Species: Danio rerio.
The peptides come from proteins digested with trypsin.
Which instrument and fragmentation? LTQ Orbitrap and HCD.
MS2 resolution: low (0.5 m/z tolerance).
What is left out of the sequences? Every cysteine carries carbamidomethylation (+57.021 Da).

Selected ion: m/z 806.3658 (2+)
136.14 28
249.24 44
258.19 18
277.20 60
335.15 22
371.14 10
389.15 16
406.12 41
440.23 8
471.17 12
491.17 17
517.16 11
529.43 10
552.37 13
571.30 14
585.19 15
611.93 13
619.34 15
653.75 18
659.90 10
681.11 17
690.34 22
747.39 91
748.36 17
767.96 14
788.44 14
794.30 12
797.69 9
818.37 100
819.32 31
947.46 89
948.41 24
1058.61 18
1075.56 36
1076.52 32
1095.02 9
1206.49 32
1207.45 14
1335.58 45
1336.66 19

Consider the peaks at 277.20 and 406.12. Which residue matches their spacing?
gap=128.92; residue=glutamate (E); residue mass=129.04

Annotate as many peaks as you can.
y2 +CR 335.15 | y4 +GV 491.17 | y5 +Q 619.34 | y6 +A 690.34 | y7 +G 747.39 | y8 +A 818.37 | y9 +E 947.46 | y10 +Q 1075.56 | y11 +M 1206.49 | y12 +E 1335.58 | b2 +IY 277.20 | b3 +E 406.12 | b6 +MQE 794.30 | y10-H2O++ 529.43 | a2 249.24 | precursor-H2O++ 797.69 | immonium Y 136.14 | y7 M+1 748.36 | y8 M+1 819.32 | y9 M+1 948.41 | y11 M+1 1207.45 | y12 M+1 1336.66

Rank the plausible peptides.
IYEMQEAGAQGVCR
Conf.: 99%
Other contenders: -

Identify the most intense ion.
m/z 818.37 is y8: the last 8 residues (AGAQGVCR), charge 1+.

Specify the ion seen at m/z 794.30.
Identity of m/z 794.30: b6 - the first 6 residues (IYEMQE), charge 1+.

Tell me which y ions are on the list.
y2, y4, y5, y6, y7, y8, y9, y10, y11 and y12.